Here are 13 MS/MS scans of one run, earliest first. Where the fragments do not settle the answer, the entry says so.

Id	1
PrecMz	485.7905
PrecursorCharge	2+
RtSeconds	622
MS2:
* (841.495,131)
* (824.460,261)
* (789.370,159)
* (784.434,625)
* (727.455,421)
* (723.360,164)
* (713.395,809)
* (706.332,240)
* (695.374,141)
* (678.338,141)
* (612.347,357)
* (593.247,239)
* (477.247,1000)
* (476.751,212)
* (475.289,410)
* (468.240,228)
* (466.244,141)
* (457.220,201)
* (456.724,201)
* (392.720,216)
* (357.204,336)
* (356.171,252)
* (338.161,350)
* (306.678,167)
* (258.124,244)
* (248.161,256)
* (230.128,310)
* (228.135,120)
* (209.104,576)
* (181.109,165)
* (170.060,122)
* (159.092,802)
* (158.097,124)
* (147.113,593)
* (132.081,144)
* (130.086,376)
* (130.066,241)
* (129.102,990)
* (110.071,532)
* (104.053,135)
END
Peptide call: LTRPQLDK
Confidence in the match: tentative
Runners-up: n/a
Assigned peaks: 147.113 is y1+, 824.460 is b7+, 129.102 is y1-H2O+, 130.086 is y1-NH3+
Apparently also in the isolation window: WATHGGITK, 2+, precursor 485.76. Ions: 248.161 is y2+, 258.124 is b2+, 475.289 is y5+, 612.347 is y6+, 713.395 is y7+, 723.360 is b7+, 784.434 is y8+

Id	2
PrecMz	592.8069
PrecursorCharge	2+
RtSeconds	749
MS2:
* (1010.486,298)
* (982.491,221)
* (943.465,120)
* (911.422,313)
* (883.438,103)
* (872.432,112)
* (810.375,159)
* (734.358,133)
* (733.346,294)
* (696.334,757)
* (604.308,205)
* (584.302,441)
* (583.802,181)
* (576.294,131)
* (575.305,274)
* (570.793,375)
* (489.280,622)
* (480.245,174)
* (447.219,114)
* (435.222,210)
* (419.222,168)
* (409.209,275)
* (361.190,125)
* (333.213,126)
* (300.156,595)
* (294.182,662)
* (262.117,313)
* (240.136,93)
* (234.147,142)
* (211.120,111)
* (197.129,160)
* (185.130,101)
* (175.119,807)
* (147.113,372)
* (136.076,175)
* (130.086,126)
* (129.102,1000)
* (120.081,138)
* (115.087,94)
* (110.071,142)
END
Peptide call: (pyro)-QIAREDNTVR
Confidence in the match: firm
Runners-up: n/a
Modified residues: cyclisation to pyroglutamate on the N-terminus
Theoretical neutral mass: 1183.5945 Da
Bonds covered: 6 of 9
From protein: Elongation factor 2 (fusA, Q6LXI2)
Assigned peaks: 175.119 is y1+, 489.280 is y4+, 604.308 is y5+, 733.346 is y6+, 696.334 is b6+, 810.375 is b7+, 911.422 is b8+, 1010.486 is b9+, 872.432 is y7-NH3+, 943.465 is y8-NH3+, 197.129 is a2+, 982.491 is a9+, 583.802 is p-H2O++, 584.302 is p-NH3++, 185.130 is internal IA

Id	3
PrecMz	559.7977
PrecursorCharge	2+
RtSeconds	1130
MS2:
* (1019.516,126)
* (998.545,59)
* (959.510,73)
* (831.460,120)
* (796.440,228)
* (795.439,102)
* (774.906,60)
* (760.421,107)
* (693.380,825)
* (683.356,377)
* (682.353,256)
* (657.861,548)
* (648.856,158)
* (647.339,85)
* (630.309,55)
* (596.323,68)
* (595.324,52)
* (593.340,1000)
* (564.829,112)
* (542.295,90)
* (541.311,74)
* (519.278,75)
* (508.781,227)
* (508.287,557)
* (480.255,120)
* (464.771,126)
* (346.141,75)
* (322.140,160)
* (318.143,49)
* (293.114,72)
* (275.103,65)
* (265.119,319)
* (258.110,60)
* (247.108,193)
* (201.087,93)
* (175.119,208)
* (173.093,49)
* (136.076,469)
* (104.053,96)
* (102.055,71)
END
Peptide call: VGMAIQGVESK
Confidence in the match: good
Runners-up: n/a
Modified residues: none
Theoretical neutral mass: 1117.5801 Da
Bonds covered: 5 of 10
From protein: Selenocysteine-specific elongation factor (selB, Q6LXL4)
Assigned peaks: 519.278 is y5+, 647.339 is y6+, 760.421 is y7+, 831.460 is y8+, 1019.516 is y10+, 630.309 is y6-NH3+, 102.055 is imm(E), 104.053 is imm(M)

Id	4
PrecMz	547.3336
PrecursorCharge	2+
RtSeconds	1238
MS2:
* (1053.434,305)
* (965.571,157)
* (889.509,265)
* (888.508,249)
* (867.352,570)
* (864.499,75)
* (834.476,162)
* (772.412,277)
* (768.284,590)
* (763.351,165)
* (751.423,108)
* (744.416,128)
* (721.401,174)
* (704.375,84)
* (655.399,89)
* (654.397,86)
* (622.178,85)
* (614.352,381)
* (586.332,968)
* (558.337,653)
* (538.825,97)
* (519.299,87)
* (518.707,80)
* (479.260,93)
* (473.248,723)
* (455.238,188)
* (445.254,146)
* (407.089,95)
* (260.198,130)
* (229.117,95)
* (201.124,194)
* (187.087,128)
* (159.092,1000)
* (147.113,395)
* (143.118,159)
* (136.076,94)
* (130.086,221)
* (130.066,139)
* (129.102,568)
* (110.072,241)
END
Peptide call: KGSYATIILK
Confidence in the match: tentative
Runners-up: KGSYATILLK (tentative)
Leucine and isoleucine cannot be told apart here.
Assigned peaks, assuming the first: 147.113 is y1+, 260.198 is y2+, 965.571 is y9+, 721.401 is b7+, 834.476 is b8+, 129.102 is y1-H2O+, 130.086 is y1-NH3+, 704.375 is b7-NH3+, 538.825 is p-NH3++, 136.076 is imm(Y)

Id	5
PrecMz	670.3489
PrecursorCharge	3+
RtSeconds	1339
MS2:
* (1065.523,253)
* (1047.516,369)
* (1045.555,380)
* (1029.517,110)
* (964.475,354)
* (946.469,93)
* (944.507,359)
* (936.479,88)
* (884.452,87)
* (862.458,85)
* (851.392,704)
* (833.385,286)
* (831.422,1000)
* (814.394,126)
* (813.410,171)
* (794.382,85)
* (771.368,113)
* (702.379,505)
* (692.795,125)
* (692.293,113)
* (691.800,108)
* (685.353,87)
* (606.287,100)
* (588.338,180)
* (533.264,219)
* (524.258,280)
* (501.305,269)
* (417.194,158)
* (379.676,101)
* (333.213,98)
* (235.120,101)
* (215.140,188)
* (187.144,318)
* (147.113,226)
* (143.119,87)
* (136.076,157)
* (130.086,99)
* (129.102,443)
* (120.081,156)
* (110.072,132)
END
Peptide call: HPEIESTGITIENSPASVK
Confidence in the match: firm
Runners-up: n/a
Modified residues: none
Theoretical neutral mass: 2008.0113 Da
Bonds covered: 12 of 18
From protein: HD domain-containing protein (MMP0230, Q6M0P0)
Assigned peaks: 147.113 is y1+, 333.213 is y3+, 501.305 is y5+, 588.338 is y6+, 702.379 is y7+, 831.422 is y8+, 944.507 is y9+, 1045.555 is y10+, 936.479 is y18++, 235.120 is b2+, 606.287 is b5+, 851.392 is b8+, 964.475 is b9+, 1065.523 is b10+, 533.264 is b10++, 129.102 is y1-H2O+, 130.086 is y1-NH3+, 685.353 is y7-NH3+, 813.410 is y8-H2O+, 814.394 is y8-NH3+, 833.385 is b8-H2O+, 417.194 is b8-H2O++, 946.469 is b9-H2O+, 1047.516 is b10-H2O+, 524.258 is b10-H2O++, 187.144 is internal IT-CO, 215.140 is internal IT, 110.072 is imm(H)

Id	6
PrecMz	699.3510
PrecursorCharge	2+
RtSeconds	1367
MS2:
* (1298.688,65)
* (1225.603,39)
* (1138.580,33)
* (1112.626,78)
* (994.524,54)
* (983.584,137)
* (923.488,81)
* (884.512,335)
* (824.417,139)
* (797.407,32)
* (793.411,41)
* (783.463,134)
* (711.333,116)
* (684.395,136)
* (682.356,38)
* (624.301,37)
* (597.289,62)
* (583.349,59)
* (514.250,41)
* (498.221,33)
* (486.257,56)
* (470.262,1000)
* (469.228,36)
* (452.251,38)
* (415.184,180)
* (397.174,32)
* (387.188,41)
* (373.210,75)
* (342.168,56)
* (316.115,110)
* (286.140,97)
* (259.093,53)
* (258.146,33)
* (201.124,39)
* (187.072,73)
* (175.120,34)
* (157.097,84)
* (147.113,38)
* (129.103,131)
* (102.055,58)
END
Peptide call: ATSGSAVISGFDASK
Confidence in the match: good
Runners-up: n/a
Modified residues: none
Theoretical neutral mass: 1396.6834 Da
Bonds covered: 8 of 14
From protein: ABC transporter ATP binding protein family member (MMP0167, Q6M0V1)
Assigned peaks: 147.113 is y1+, 624.301 is y6+, 711.333 is y7+, 824.417 is y8+, 923.488 is y9+, 994.524 is y10+, 1138.580 is y12+, 1225.603 is y13+, 129.103 is y1-H2O+
Apparently also in the isolation window: VGEEVTVTIPPEK, 2+, precursor 699.38. Ions: 157.097 is b2+, 286.140 is b3+, 373.210 is y3+, 415.184 is b4+, 470.262 is y4+, 514.250 is b5+, 583.349 is y5+, 684.395 is y6+, 783.463 is y7+, 884.512 is y8+, 983.584 is y9+, 1112.626 is y10+, 1298.688 is y12+

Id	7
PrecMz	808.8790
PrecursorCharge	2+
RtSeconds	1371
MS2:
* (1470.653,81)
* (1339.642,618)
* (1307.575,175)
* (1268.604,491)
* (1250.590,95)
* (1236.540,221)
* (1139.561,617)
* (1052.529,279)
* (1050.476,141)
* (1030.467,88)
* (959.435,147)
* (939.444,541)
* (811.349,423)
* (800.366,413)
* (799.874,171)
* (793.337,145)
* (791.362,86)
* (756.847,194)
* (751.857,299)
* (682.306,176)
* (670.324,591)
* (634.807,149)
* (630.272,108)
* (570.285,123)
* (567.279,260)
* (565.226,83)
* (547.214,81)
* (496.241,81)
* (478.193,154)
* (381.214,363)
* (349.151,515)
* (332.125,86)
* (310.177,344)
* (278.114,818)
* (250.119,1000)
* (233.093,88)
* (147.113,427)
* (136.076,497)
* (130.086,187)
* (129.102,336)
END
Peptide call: NYAESLKEDADAYK
Confidence in the match: firm
Runners-up: n/a
Modified residues: none
Theoretical neutral mass: 1615.7366 Da
Bonds covered: 13 of 13
From protein: Large ribosomal subunit protein uL18 (rpl18, Q6LXD4)
Assigned peaks: 147.113 is y1+, 310.177 is y2+, 381.214 is y3+, 496.241 is y4+, 567.279 is y5+, 682.306 is y6+, 811.349 is y7+, 939.444 is y8+, 1052.529 is y9+, 1139.561 is y10+, 570.285 is y10++, 1268.604 is y11+, 634.807 is y11++, 1339.642 is y12+, 670.324 is y12++, 751.857 is y13++, 278.114 is b2+, 349.151 is b3+, 478.193 is b4+, 565.226 is b5+, 1050.476 is b9+, 1236.540 is b11+, 1307.575 is b12+, 1470.653 is b13+, 129.102 is y1-H2O+, 130.086 is y1-NH3+, 793.337 is y7-H2O+, 1250.590 is y11-H2O+, 332.125 is b3-NH3+, 547.214 is b5-H2O+, 250.119 is a2+, 799.874 is p-H2O++, 800.366 is p-NH3++, 136.076 is imm(Y)

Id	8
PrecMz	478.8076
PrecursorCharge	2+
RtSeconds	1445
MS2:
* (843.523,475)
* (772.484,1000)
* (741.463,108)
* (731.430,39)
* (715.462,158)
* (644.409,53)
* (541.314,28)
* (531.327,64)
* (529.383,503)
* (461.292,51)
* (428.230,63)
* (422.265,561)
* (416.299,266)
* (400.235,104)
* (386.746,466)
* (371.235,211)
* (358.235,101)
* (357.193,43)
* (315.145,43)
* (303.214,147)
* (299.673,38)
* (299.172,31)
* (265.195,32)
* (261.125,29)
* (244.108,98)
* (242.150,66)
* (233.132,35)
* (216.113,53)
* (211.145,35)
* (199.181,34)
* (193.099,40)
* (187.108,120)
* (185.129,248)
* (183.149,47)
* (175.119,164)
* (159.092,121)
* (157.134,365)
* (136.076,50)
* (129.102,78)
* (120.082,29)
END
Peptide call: LAGWILKR
Confidence in the match: firm
Runners-up: n/a
Modified residues: none
Theoretical neutral mass: 955.5967 Da
Bonds covered: 7 of 7
From protein: Cytidylate kinase (cmk, Q6LZK1)
Assigned peaks: 175.119 is y1+, 303.214 is y2+, 416.299 is y3+, 529.383 is y4+, 265.195 is y4++, 715.462 is y5+, 358.235 is y5++, 772.484 is y6+, 386.746 is y6++, 843.523 is y7+, 422.265 is y7++, 185.129 is b2+, 242.150 is b3+, 428.230 is b4+, 541.314 is b5+, 157.134 is a2+, 400.235 is a4+, 216.113 is internal GW-CO, 244.108 is internal GW, 315.145 is internal AGW, 357.193 is internal GWI, 159.092 is imm(W)

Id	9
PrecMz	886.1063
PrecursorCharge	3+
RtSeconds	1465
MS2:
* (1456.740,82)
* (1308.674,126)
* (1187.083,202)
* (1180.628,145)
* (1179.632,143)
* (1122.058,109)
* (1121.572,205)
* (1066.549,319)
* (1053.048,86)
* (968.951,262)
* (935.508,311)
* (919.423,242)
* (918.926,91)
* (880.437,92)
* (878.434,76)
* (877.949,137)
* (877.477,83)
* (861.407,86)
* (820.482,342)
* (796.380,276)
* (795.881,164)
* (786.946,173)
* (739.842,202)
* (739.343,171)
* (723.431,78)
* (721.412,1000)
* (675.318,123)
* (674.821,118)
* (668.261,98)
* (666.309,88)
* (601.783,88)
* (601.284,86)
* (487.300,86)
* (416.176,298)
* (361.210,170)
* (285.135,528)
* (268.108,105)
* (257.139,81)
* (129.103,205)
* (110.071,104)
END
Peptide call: FHMHDKYNKFEIMDVPHLQAR
Confidence in the match: firm
Runners-up: n/a
Modified residues: none
Theoretical neutral mass: 2655.2839 Da
Bonds covered: 11 of 20
From protein: Uncharacterized protein (MMP0302, Q6M0G9)
Assigned peaks: 487.300 is y4+, 721.412 is y6+, 361.210 is y6++, 820.482 is y7+, 935.508 is y8+, 1066.549 is y9+, 1179.632 is y10+, 1308.674 is y11+, 285.135 is b2+, 416.176 is b3+, 668.261 is b5+, 601.284 is b9++, 674.821 is b10++, 739.343 is b11++, 795.881 is b12++, 861.407 is b13++, 666.309 is b10-NH3++, 257.139 is a2+, 880.437 is p-NH3+++, 110.071 is imm(H), 601.783 is b9++ isotope, 675.318 is b10++ isotope, 739.842 is b11++ isotope, 796.380 is b12++ isotope, 1180.628 is y10+ isotope

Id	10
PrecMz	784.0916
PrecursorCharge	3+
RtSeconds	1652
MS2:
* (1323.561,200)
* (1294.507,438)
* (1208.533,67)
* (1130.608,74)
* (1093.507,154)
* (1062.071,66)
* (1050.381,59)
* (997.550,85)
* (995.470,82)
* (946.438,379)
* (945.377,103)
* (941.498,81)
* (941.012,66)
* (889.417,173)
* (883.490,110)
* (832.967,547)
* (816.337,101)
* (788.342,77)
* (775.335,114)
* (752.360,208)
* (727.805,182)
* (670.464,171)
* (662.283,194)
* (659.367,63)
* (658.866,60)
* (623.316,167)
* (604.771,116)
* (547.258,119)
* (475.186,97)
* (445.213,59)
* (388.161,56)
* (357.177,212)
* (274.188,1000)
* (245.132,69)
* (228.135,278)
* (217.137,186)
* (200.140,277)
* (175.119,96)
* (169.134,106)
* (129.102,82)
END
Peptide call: NLEIDTPPLNITDEDPKKGLK
Confidence in the match: good
Runners-up: n/a
Modified residues: none
Theoretical neutral mass: 2349.2428 Da
Bonds covered: 7 of 20
From protein: Conserved hypothetical archaeal protein (MMP0312, Q6M0F9)
Assigned peaks: 670.464 is y6+, 1130.608 is y10+, 832.967 is y15++, 883.490 is y16++, 941.012 is y17++, 997.550 is y18++, 1062.071 is y19++, 228.135 is b2+, 357.177 is b3+, 129.102 is y1-H2O+, 200.140 is a2+
Apparently also in the isolation window: LMDDFGHESFDVR, 2+, precursor 784.35. Ions: 175.119 is y1+, 245.132 is b2+, 274.188 is y2+, 475.186 is b4+, 623.316 is y5+, 752.360 is y6+, 816.337 is b7+, 889.417 is y7+, 945.377 is b8+, 946.438 is y8+, 1093.507 is y9+, 1208.533 is y10+, 1294.507 is b11+, 1323.561 is y11+

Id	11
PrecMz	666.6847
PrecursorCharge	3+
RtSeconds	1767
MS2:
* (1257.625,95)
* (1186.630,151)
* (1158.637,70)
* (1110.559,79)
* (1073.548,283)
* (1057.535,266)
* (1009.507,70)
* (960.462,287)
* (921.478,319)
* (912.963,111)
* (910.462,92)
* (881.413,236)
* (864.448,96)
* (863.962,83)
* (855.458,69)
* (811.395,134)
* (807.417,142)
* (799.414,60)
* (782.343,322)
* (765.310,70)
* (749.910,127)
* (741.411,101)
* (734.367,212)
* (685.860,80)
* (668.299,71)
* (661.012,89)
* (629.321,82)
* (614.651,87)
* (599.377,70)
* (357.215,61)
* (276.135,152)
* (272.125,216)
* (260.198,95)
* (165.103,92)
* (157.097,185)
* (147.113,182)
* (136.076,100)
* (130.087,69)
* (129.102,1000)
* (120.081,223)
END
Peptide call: GVDLDKIFTKVNSRYEN
Confidence in the match: firm
Runners-up: n/a
Modified residues: none
Theoretical neutral mass: 1997.0218 Da
Bonds covered: 11 of 16
From protein: DNA-directed RNA polymerase subunit Rpo1N (rpoA1, Q6LXI8)
Assigned peaks: 668.299 is y5+, 782.343 is y6+, 881.413 is y7+, 1009.507 is y8+, 1110.559 is y9+, 1257.625 is y10+, 629.321 is y10++, 685.860 is y11++, 749.910 is y12++, 807.417 is y13++, 863.962 is y14++, 921.478 is y15++, 614.651 is y15+++, 157.097 is b2+, 272.125 is b3+, 741.411 is b7+, 765.310 is y6-NH3+, 855.458 is y14-NH3++, 912.963 is y15-NH3++, 129.102 is a2+, 661.012 is p-NH3+++, 357.215 is internal LDK, 120.081 is imm(F), 136.076 is imm(Y)
Apparently also in the isolation window: RFGLMEPELIK, 2+, precursor 666.87. Ions: 147.113 is y1+, 260.198 is y2+, 599.377 is y5+, 734.367 is b6+, 960.462 is b8+, 1073.548 is b9+, 1186.630 is b10+

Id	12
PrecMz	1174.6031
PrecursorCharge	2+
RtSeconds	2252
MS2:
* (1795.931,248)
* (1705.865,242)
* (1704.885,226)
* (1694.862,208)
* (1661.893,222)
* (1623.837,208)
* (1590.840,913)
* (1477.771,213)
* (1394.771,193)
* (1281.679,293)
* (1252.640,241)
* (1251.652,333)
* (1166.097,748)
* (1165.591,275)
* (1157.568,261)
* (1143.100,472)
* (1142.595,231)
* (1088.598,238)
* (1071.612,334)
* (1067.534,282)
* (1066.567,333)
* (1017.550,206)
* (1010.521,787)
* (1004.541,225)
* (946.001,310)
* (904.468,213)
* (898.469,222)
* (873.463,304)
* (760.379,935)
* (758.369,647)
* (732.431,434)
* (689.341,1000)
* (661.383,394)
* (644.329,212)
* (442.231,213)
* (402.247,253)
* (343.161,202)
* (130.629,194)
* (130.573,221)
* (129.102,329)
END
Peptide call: TDLEGKNPLEYALQDMKGIGR
Confidence in the match: good
Runners-up: n/a
Modified residues: none
Theoretical neutral mass: 2347.1842 Da
Bonds covered: 9 of 20
From protein: Small ribosomal subunit protein uS13 (rps13, Q6LXN1)
Assigned peaks: 402.247 is y4+, 661.383 is y6+, 904.468 is y8+, 1017.550 is y9+, 1088.598 is y10+, 1251.652 is y11+, 1590.840 is y14+, 1704.885 is y15+, 1066.567 is y19++, 644.329 is b6+, 758.369 is b7+, 1165.591 is p-H2O++, 1166.097 is p-NH3++

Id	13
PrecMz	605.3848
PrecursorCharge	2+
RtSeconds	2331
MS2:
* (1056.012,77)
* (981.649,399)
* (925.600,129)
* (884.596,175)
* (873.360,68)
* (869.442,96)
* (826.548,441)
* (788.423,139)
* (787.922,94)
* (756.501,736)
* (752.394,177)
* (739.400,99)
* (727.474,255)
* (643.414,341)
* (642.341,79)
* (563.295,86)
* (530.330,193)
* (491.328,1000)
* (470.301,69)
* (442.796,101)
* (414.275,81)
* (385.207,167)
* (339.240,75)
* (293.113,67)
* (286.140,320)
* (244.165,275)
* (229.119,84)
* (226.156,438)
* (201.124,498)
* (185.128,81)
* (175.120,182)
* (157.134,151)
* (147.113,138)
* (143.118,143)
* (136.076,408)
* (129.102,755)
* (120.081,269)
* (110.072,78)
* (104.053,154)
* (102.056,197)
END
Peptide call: DLPKLIEILR
Confidence in the match: firm
Runners-up: n/a
Modified residues: none
Theoretical neutral mass: 1208.7493 Da
Bonds covered: 6 of 9
From protein: Elongation factor 2 (fusA, Q6LXI2)
Assigned peaks: 175.120 is y1+, 530.330 is y4+, 643.414 is y5+, 756.501 is y6+, 884.596 is y7+, 981.649 is y8+, 491.328 is y8++, 229.119 is b2+, 201.124 is a2+, 339.240 is internal LPK, 102.056 is imm(E)

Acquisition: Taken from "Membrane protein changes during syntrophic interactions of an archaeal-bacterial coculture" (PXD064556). The study's record names Nitratidesulfovibrio vulgaris str. Hildenborough and Methanococcus maripaludis S2. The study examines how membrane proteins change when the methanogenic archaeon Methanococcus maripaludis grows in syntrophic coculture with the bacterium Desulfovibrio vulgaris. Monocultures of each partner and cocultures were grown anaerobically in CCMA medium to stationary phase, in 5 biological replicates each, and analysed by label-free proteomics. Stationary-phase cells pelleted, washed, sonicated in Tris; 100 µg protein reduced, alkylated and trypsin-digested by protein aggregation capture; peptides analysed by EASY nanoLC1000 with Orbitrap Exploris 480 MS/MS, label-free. Experimental condition: treatment: monoculture; material: whole cells; medium: CCMA medium, anaerobic, 37 °C; time: stationary phase. Digestion protease: trypsin. Peptides were fragmented with HCD and the spectra were recorded on Orbitrap Exploris 480.